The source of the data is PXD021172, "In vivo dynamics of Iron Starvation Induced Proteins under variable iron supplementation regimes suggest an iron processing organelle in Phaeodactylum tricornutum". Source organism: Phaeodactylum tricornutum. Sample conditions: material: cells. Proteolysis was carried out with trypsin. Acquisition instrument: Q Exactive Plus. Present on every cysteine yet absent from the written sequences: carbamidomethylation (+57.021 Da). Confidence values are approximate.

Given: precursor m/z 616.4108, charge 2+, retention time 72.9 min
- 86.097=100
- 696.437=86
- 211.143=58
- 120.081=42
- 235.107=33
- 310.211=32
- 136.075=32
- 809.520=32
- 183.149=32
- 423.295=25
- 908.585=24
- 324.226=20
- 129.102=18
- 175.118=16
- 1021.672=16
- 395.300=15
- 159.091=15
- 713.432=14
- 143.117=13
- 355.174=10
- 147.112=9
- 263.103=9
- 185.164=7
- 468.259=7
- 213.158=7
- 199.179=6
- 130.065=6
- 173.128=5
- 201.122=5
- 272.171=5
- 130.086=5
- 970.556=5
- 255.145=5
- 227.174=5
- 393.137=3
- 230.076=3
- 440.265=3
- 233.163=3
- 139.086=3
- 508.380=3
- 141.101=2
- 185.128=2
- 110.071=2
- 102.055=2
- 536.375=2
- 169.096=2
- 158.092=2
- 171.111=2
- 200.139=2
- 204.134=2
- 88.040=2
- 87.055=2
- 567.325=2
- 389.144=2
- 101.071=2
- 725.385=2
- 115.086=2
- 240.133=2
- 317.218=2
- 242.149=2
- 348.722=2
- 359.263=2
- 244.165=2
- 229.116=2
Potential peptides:
  LPLVLPLITPR - very high, 99%
Modified residues: none; Chemical formula: C60H106N14O13; Calculated mass: 1230.8064 Da; Explained intensity: 63%; Bonds covered: 6 of 10; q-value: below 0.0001; Source protein: Amidohydrolase-related domain-containing protein (PTTT1_LOCUS47409, A0A8J9X6J7); Location: 143-153; Order not fixed by the main ion series: L1-P2, P6-T9
Assignments: immonium L/I 86.097 | y1-17 158.092 | y1 175.118 | a2 183.149 | int LV-28 185.164 | int LI-28 199.179 | b2 211.143 | int LV 213.158 | int LI 227.174 | y2-17 255.145 | y2 272.171 | int PLV 310.211 | b3 324.226 | y6(2+) 348.722 | a4 395.300 | b4 423.295 | a5 508.380 | b5 536.375 | y6 696.437 | y7 809.520 | y8 908.585 | y9 1021.672